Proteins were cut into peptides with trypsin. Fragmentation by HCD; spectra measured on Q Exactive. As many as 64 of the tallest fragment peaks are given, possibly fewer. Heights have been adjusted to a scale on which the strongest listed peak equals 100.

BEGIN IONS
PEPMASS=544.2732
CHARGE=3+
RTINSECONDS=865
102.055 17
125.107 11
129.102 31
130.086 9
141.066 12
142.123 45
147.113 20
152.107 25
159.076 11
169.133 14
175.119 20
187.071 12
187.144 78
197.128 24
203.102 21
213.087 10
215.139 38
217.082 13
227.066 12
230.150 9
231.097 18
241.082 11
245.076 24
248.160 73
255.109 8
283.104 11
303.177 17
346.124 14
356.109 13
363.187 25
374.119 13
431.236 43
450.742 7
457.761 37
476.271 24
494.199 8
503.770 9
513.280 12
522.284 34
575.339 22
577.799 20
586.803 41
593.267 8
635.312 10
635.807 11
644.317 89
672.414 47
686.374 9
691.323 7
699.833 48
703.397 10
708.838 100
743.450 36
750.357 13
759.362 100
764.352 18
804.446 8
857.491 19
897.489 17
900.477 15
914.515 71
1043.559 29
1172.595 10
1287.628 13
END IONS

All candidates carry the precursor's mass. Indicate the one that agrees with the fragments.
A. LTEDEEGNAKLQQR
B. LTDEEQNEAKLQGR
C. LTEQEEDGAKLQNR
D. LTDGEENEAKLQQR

A fits best.

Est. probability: 99%
Peak labels:
* 175.12 = y1
* 303.18 = y2
* 431.24 = y3
* 672.41 = y5
* 743.45 = y6
* 857.49 = y7
* 914.52 = y8
* 457.76 = y8 2+
* 1043.56 = y9
* 522.28 = y9 2+
* 1172.60 = y10
* 586.80 = y10 2+
* 1287.63 = y11
* 644.32 = y11 2+
* 708.84 = y12 2+
* 759.36 = y13 2+
* 215.14 = b2
* 897.49 = y8-NH3
* 513.28 = y9-H2O 2+
* 577.80 = y10-H2O 2+
* 635.31 = y11-H2O 2+
* 635.81 = y11-NH3 2+
* 699.83 = y12-H2O 2+
* 750.36 = y13-H2O 2+
* 197.13 = b2-H2O
* 187.14 = a2
* 159.08 = int(EG-CO)
* 187.07 = int(EG)
* 203.10 = int(TE-CO)
* 213.09 = int(TE-H2O)
* 217.08 = int(ED-CO)
* 227.07 = int(ED-H2O)
* 231.10 = int(TE)
* 245.08 = int(ED)
* 346.12 = int(TED)
* 356.11 = int(EDE-H2O)
* 374.12 = int(EDE)
* 102.06 = imm E